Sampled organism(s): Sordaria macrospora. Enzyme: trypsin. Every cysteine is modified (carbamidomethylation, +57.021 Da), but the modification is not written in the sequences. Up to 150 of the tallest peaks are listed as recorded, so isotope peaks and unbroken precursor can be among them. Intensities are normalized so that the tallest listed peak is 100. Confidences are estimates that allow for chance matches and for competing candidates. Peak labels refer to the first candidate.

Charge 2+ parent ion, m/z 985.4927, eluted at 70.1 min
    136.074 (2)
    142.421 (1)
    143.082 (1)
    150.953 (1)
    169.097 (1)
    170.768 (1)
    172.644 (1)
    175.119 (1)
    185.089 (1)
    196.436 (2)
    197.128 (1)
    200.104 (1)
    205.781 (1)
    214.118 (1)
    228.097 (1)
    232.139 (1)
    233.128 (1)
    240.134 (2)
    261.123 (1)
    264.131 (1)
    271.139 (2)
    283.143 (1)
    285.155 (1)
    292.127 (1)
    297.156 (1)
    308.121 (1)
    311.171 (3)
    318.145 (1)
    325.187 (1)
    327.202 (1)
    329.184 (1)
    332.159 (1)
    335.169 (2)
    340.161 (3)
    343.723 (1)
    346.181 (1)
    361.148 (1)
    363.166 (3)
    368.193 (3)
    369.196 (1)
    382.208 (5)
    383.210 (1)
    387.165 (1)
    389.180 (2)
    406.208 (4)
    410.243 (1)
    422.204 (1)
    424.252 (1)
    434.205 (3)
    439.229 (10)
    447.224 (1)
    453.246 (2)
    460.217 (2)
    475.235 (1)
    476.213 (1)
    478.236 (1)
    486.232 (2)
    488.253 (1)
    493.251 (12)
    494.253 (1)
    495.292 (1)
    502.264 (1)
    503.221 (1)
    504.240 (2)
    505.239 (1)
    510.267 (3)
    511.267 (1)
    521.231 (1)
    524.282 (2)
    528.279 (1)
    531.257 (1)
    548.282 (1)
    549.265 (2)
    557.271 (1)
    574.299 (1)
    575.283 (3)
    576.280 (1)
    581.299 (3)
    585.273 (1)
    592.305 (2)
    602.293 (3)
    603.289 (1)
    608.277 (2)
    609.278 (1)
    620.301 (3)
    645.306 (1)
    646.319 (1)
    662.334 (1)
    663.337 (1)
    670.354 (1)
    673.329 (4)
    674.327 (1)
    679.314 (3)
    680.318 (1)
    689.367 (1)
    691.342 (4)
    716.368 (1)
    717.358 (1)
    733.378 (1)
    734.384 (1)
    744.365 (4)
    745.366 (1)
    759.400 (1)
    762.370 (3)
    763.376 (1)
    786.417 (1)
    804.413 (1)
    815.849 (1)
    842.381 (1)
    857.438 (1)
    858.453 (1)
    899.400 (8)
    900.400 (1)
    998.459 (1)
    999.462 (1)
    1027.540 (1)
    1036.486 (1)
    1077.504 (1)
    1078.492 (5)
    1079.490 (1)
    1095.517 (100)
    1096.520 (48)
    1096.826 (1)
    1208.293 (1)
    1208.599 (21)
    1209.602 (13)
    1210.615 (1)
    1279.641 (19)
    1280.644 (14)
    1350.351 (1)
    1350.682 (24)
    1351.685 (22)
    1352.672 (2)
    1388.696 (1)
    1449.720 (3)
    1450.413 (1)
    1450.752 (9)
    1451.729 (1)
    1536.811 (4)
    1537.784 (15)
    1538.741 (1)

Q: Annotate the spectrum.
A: 175.119 is y1 +R | 232.139 is y2 +G | 346.181 is y3 +N | 493.251 is y4 +F | 608.277 is y5 +D | 679.314 is y6 +A | 842.381 is y7 +Y | 899.400 is y8 +G | 998.459 is y9 +V | 1095.517 is y10 +P | 1208.599 is y11 +L | 1279.641 is y12 +A | 1350.682 is y13 +A | 1449.720 is y14 +V | 143.082 is b2 +AA | 214.118 is b3 +A | 271.139 is b4 +G | 434.205 is b5 +Y | 521.231 is b6 +S | 620.301 is b7 +V | 691.342 is b8 +A | 762.370 is b9 +A | 1077.504 is y10-H2O | 1078.492 is y10-NH3 | 716.368 is y14-H2O++ | 503.221 is b6-H2O | 602.293 is b7-H2O | 673.329 is b8-H2O | 744.365 is b9-H2O | 857.438 is b10-H2O | 406.208 is a5 | 592.305 is a7 | 734.384 is a9 | 197.128 is internal PV | 200.104 is internal AAG | 292.127 is internal AGY | 308.121 is internal GYS | 363.166 is internal AAGY | 488.253 is internal PVGYA | 136.074 is immonium Y | 494.253 is y4 isotope | 609.278 is y5 isotope | 674.327 is b8-H2O isotope | 680.318 is y6 isotope | 745.366 is b9-H2O isotope | 763.376 is b9 isotope | 900.400 is y8 isotope | 999.462 is y9 isotope | 1079.490 is y10-NH3 isotope | 1096.520 is y10 isotope | 1209.602 is y11 isotope | 1210.615 is y11 2nd isotope | 1280.644 is y12 isotope | 1351.685 is y13 isotope

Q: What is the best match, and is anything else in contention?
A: AAAGYSVAALPVGYADFNGR (firm, 99%)